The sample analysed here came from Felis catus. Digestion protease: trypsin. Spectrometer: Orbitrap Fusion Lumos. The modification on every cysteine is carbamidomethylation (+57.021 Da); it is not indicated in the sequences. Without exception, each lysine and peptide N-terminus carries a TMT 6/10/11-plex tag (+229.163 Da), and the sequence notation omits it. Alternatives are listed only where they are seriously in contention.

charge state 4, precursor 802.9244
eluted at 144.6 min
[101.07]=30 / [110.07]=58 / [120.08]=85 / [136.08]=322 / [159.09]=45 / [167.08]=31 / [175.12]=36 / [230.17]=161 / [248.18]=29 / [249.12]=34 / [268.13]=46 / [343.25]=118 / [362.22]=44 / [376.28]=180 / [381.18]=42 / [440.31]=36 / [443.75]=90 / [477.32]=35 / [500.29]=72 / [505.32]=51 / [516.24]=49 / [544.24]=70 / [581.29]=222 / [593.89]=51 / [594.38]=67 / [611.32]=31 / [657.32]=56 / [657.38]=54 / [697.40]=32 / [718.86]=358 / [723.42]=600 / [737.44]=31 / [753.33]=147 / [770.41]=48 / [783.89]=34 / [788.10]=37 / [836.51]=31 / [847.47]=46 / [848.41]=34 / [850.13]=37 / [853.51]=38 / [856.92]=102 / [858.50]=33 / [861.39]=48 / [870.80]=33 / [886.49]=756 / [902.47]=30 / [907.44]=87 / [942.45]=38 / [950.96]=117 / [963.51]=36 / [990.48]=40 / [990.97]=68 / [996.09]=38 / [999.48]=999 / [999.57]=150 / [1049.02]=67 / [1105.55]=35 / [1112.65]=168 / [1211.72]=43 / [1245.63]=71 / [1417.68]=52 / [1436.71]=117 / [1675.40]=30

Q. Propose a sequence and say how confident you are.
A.
  LPPGEYILVPSTFEPNKDGDFCVR	99%

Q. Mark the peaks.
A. 120.08 immonium F | 136.08 immonium Y | 175.12 y1 | 230.17 intact tag | 249.12 int(TF) | 343.25 b1 | 381.18 int(PPGE) | 440.31 b2 | 544.24 int(PPGEY) | 581.29 y4 | 594.38 b4 | 657.32 int(PPGEYI) | 718.86 y10^2+ | 723.42 b5 | 753.33 y6 | 848.41 y12-NH3^2+ | 856.92 y12^2+ | 858.50 a6 | 886.49 b6 | 907.44 y13^2+ | 942.45 y14-NH3^2+ | 950.96 y14^2+ | 990.48 y15-H2O^2+ | 990.97 y15-NH3^2+ | 999.48 y15^2+ | 999.57 b7 | 1049.02 y16^2+ | 1105.55 y17^2+ | 1112.65 b8 | 1211.72 b9 | 1436.71 y10

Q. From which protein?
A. Calpain-2 catalytic subunit (CAPN2, A0ABI7WJN4), residues 477 to 500.

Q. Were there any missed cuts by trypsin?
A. 1 missed: after K17.